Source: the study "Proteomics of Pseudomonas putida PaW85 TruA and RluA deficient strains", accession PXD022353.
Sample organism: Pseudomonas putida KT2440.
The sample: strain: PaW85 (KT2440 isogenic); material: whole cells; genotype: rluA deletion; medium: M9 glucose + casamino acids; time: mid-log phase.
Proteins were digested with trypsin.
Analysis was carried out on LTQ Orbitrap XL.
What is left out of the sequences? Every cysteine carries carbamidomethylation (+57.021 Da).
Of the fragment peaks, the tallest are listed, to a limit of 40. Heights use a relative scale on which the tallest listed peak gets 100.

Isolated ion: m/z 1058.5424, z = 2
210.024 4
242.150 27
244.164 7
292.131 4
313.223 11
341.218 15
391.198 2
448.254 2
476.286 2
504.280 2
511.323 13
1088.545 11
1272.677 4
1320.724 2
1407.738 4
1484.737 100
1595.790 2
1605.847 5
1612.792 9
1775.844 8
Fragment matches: 242.150 [b3] | 292.131 [internal YQ] | 313.223 [a4] | 341.218 [b4] | 391.198 [internal VYQ] | 448.254 [y4] | 476.286 [a5] | 504.280 [b5] | 1088.545 [y9] | 1272.677 [y11] | 1484.737 [y13] | 1595.790 [y14-NH3] | 1612.792 [y14] | 1775.844 [y15]
Best candidate: AGLVYQPDAIQSYYVSVSR (highly likely, 90%)
Chemical formula: C96H146N24O30; Explained intensity: 85%; Cleavages seen: 7 of 18; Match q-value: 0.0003; Protein's organism: Pseudomonas putida; Measured neutral mass: 2115.070 Da